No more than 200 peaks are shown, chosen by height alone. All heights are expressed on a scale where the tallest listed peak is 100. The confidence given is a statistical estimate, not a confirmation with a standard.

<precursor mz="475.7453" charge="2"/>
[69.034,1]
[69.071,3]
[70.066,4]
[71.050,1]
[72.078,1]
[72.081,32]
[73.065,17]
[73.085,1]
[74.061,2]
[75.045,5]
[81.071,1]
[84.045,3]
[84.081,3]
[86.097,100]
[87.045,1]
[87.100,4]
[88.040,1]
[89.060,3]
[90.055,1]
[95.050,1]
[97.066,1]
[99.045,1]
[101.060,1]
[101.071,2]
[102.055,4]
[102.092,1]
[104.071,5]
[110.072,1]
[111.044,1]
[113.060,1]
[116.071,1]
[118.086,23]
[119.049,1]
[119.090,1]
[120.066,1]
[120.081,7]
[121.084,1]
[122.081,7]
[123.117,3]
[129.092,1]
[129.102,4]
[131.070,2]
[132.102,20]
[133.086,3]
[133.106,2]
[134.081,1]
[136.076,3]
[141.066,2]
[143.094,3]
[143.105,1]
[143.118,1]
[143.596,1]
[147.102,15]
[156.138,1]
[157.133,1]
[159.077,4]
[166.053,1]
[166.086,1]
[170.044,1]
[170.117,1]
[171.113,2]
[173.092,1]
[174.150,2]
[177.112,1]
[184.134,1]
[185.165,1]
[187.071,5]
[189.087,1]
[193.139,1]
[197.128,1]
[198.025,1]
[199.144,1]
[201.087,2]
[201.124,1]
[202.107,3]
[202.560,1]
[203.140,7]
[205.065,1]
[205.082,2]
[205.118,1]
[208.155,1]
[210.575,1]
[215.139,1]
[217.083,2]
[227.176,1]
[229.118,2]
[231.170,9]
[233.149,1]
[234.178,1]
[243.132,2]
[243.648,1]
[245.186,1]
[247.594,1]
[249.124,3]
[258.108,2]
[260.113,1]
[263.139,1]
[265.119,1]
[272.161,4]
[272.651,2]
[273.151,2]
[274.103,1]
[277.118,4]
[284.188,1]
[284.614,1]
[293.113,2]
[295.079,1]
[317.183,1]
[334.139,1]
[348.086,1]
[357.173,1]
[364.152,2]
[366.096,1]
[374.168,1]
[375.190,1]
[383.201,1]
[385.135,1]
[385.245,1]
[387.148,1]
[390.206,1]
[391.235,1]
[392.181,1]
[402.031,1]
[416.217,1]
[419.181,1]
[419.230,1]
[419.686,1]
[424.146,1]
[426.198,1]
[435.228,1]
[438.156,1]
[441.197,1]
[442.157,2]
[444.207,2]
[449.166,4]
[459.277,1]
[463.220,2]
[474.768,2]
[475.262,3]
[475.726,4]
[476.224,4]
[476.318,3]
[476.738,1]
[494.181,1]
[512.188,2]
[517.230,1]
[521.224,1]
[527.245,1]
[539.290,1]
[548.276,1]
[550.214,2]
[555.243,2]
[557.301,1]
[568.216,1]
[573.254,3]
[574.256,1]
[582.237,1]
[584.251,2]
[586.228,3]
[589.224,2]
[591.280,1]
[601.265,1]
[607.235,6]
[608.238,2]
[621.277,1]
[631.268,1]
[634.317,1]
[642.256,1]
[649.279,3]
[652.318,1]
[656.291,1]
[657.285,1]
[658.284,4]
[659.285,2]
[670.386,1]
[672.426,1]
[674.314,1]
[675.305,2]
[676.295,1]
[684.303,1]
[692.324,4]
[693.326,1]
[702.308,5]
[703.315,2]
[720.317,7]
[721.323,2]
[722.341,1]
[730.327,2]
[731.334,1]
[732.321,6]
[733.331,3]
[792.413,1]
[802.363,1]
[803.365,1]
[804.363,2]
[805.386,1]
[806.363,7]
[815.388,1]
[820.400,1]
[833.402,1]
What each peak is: y1 +V 118.086, y2 +I 231.170, b2 +FE 277.118, b3 +G 334.139, b4 +D 449.166, b5 +T 550.214, b6 +G 607.235, b7 +L 720.317, b8 +I 833.402, b6-H2O 589.224, b7-H2O 702.308, b8-H2O 815.388, a2 249.124, a7 692.324, int. TG-H2O 141.066, int. GL-CO 143.118, int. TG 159.077, int. GL 171.113, int. EG 187.071, int. DT-CO 189.087, int. DT 217.083, int. LI 227.176, int. TGL 272.161, int. GDT 274.103, int. TGLI 385.245, immonium V 72.081, immonium T 74.061, immonium E-H2O 84.045, immonium L/I 86.097, immonium D 88.040, immonium E 102.055, immonium F 120.081, immonium V M+1 73.085, immonium L/I M+1 87.100, y1 M+1 119.090, immonium F M+1 121.084, b6 M+1 608.238, a7 M+1 693.326, b7-H2O M+1 703.315, b7 M+1 721.323
Proposed sequence: FEGDTGLIV - 0.95; or FTDDQLLV - 0.05
More than one peptide fits the precursor and some of the fragments.
Explained intensity: 47%
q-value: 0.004
Protein: Transcription elongation factor SPT5 (SUPT5H, O00267)
Species: Homo sapiens
Neutral mass: 949.476 Da
Order taken from the database: F1-E2

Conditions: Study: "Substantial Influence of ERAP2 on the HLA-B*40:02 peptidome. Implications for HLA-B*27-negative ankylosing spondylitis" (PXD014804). The sample comes from Homo sapiens. Recorded for this sample: strain: HMy2.C1R transfected with HLA-B*40:02; material: B lymphoblastoid cells; extract: HLA class I-bound peptides (W6/32 immunoaffinity, acid elution). The samples were not digested with a protease. Acquired on Q Exactive with HCD.